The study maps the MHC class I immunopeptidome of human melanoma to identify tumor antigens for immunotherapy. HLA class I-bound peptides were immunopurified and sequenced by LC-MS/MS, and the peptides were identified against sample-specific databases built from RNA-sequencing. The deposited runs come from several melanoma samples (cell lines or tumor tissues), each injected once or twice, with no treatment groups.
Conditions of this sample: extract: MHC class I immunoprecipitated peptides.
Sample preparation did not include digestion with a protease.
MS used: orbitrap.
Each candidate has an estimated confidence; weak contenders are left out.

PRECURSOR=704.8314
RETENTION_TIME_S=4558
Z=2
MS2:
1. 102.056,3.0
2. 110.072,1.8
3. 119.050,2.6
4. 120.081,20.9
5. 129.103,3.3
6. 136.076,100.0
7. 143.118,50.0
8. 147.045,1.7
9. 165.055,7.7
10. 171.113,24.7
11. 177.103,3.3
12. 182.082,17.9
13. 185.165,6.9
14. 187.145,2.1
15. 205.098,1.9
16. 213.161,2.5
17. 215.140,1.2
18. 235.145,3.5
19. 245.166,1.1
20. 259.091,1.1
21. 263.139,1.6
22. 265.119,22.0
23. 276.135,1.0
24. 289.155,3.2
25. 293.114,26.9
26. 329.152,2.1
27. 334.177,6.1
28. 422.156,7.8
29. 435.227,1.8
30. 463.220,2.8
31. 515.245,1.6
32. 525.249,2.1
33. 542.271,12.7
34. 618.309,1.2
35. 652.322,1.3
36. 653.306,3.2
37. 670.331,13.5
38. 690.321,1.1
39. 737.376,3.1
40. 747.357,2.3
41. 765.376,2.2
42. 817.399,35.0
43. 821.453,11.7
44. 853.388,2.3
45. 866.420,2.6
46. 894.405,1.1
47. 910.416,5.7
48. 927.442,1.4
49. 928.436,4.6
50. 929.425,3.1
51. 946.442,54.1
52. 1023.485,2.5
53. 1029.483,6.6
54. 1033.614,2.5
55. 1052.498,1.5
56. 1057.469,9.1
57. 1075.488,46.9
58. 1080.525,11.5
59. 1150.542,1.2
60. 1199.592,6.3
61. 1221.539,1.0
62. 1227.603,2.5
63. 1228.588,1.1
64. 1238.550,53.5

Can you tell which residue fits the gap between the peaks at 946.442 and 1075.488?
Between the peaks lies a gap of 129.046, matching glutamate (E), for which the residue mass is 129.043.

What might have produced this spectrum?
1) AVYEEFQRGFY, probability 99%

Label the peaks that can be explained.
* 102.056 = immonium E
* 120.081 = immonium F
* 136.076 = immonium Y
* 143.118 = a2
* 171.113 = b2
* 177.103 = internal GF-CO
* 182.082 = y1
* 205.098 = internal GF
* 235.145 = internal VY-CO
* 259.091 = internal EE
* 263.139 = internal VY
* 265.119 = internal YE-CO
* 276.135 = internal FQ
* 293.114 = internal YE
* 329.152 = y2
* 334.177 = b3
* 422.156 = internal YEE
* 435.227 = a4
* 463.220 = b4
* 525.249 = y4-NH3
* 542.271 = y4
* 653.306 = y5-NH3
* 670.331 = y5
* 817.399 = y6
* 928.436 = y7-H2O
* 929.425 = y7-NH3
* 946.442 = y7
* 1023.485 = b8
* 1057.469 = y8-H2O
* 1075.488 = y8
* 1080.525 = b9
* 1199.592 = a10
* 1221.539 = y9-NH3
* 1227.603 = b10
* 1238.550 = y9

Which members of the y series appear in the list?
y1, y2, y4, y5, y6, y7, y8 and y9.

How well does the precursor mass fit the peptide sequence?
The error is +1.7 ppm relative to the theoretical m/z of 704.8302.

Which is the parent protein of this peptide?
Probable E3 ubiquitin-protein ligase HERC6 (HERC6, Q8IVU3), residues 870 to 880.